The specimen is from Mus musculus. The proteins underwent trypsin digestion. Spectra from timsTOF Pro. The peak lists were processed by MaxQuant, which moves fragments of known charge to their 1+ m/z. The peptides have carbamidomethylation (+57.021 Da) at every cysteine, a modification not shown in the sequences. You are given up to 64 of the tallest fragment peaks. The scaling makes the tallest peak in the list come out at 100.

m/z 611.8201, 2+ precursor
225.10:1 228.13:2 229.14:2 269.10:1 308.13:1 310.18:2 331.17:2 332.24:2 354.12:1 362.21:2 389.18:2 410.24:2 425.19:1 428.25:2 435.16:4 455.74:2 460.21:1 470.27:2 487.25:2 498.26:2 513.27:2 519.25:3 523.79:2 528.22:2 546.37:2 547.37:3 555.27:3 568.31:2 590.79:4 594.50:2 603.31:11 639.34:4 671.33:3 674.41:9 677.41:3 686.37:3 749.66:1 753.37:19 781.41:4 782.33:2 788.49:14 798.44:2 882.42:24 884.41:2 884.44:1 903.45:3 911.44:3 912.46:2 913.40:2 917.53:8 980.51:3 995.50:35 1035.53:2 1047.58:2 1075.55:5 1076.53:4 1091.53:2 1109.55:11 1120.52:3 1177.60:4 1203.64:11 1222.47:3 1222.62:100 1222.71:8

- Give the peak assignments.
  y2 +YK 310.18, y4 +K[+86.0368]D 639.34, y5 +N 753.37, y6 +E 882.42, y7 +L 995.50, y7 2+ 498.26, y8 +N 1109.55, y8 2+ 555.27, b2 +LN 228.13, b4 +LE 470.27, b6 +NK[+86.0368] 798.44, b8 +DY 1076.53, y8-H2O 1091.53, b6-NH3 781.41, precursor-NH3 2+ 603.31, precursor 1222.62

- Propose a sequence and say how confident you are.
  LNLENK[+86.0368]DYK [fairly high]

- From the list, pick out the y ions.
  y2, y4, y5, y6, y7 and y8.